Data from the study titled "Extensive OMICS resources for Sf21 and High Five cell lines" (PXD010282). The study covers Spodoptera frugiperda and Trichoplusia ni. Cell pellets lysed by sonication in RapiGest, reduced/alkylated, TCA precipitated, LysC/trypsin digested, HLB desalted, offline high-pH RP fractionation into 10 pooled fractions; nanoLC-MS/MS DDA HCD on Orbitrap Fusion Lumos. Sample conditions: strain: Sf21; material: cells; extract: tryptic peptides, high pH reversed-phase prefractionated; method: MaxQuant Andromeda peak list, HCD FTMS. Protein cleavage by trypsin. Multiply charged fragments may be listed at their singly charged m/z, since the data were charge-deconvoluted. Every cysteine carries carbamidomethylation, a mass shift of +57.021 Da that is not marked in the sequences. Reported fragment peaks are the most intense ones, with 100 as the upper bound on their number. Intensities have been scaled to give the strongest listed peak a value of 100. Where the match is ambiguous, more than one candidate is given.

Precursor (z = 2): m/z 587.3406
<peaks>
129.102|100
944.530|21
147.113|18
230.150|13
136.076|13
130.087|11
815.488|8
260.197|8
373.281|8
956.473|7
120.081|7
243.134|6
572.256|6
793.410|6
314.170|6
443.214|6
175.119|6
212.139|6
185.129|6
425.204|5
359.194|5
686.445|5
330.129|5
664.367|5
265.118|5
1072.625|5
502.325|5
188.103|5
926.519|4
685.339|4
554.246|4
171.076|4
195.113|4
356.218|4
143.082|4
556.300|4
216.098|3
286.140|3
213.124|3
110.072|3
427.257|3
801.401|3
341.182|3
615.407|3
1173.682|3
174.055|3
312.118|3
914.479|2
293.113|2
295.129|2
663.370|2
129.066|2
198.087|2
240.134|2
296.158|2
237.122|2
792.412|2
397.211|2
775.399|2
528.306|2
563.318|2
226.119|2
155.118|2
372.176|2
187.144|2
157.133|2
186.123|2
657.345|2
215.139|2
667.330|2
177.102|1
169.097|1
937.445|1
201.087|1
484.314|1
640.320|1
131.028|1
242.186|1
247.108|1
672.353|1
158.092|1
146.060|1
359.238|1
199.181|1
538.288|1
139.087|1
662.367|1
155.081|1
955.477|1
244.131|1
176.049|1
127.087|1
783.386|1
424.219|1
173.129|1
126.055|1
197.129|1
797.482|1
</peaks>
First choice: TKEEALELLK
Assignment confidence: high
PTMs: none
Formula: C52H92N12O18
Calculated mass: 1172.6653 Da
Precursor mass error: +1.2 ppm
Explained intensity: 60%
Bonds covered: 9 of 9
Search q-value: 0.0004
Neutral mass: 1172.667 Da
Residues whose order the peaks leave open: none
Fragment assignments: y1-H2O (129.102) | y8 (944.530) | y1 (147.113) | b2 (230.150) | y1-NH3 (130.087) | y7 (815.488) | y2 (260.197) | y3 (373.281) | internal EAL (314.170) | internal EEAL (443.214) | b2-H2O (212.139) | b3 (359.194) | y6 (686.445) | internal EEA (330.129) | y9 (1072.625) | y4 (502.325) | y8-H2O (926.519) | internal LEL (356.218) | b2-NH3 (213.124) | internal ALEL (427.257) | b7 (801.401) | b3-H2O (341.182) | y5 (615.407) | internal EEA-H2O (312.118) | b8 (914.479) | internal EAL-H2O (296.158) | y9-NH3++ (528.306) | y4-H2O (484.314) | y2-H2O (242.186) | b6 (672.353) | b7-H2O (783.386) | y7-H2O (797.482)